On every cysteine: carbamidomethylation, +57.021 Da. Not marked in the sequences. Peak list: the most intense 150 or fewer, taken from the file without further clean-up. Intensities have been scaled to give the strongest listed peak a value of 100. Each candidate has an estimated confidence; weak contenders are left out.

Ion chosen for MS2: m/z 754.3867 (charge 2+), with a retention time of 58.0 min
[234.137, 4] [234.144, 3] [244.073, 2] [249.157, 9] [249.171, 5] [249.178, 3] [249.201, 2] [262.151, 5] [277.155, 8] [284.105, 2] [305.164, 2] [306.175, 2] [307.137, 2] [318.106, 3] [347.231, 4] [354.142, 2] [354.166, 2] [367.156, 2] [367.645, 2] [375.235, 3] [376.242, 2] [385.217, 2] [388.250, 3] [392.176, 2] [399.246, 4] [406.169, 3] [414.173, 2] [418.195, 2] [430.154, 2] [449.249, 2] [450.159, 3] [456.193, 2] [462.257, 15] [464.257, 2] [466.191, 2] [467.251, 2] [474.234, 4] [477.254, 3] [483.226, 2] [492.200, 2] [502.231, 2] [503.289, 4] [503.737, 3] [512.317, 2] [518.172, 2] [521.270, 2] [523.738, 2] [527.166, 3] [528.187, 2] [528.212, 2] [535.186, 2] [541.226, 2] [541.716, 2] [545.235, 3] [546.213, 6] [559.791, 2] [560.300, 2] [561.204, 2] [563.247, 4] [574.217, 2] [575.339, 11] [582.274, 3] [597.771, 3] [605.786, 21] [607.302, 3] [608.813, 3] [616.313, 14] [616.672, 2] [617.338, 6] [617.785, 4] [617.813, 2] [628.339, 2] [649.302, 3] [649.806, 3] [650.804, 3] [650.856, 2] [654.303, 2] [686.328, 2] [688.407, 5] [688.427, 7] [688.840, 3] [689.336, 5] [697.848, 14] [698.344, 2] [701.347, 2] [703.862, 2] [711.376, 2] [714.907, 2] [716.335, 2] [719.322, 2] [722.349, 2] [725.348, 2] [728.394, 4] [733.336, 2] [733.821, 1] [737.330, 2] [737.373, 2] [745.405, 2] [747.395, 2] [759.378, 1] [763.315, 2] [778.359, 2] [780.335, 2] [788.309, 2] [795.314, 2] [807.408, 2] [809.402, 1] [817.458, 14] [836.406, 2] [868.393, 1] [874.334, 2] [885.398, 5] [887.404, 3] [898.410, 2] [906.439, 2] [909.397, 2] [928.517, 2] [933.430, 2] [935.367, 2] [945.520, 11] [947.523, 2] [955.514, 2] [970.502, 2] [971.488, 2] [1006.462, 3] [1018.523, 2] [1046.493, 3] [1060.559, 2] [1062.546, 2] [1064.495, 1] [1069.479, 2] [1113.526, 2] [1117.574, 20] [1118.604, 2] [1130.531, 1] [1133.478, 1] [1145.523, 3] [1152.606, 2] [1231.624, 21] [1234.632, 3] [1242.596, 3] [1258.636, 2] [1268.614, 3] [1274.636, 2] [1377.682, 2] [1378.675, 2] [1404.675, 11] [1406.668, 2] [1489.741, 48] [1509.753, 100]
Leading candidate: LYNGDQELIDISK
Match confidence: 0.99
Theoretical neutral mass: 1506.7566 Da
Precursor error: +1.5 ppm
Share of listed intensity explained: 29%
Bond coverage: 11 of 12
Precursor neutral mass: 1506.759 Da
Interpreted peaks: 234.144 -> y2, 347.231 -> y3, 462.257 -> y4, 575.339 -> y5, 688.427 -> y6, 817.458 -> y7, 945.520 -> y8, 1060.559 -> y9, 1117.574 -> y10, 1231.624 -> y11, 616.313 -> y11++, 697.848 -> y12++, 277.155 -> b2, 563.247 -> b5, 933.430 -> b8, 1274.636 -> b11, 928.517 -> y8-NH3, 464.257 -> y8-H2O++, 607.302 -> y11-H2O++, 1377.682 -> y12-NH3, 688.840 -> y12-H2O++, 689.336 -> y12-NH3++, 545.235 -> b5-H2O, 546.213 -> b5-NH3, 249.157 -> a2, 698.344 -> y12++ 13C, 1378.675 -> y12-NH3 13C

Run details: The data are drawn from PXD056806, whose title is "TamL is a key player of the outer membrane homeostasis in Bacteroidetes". Sample organism: Flavobacterium johnsoniae. The sample: medium: CYE medium. Enzyme used for proteolysis: trypsin. Which instrument? timsTOF Pro.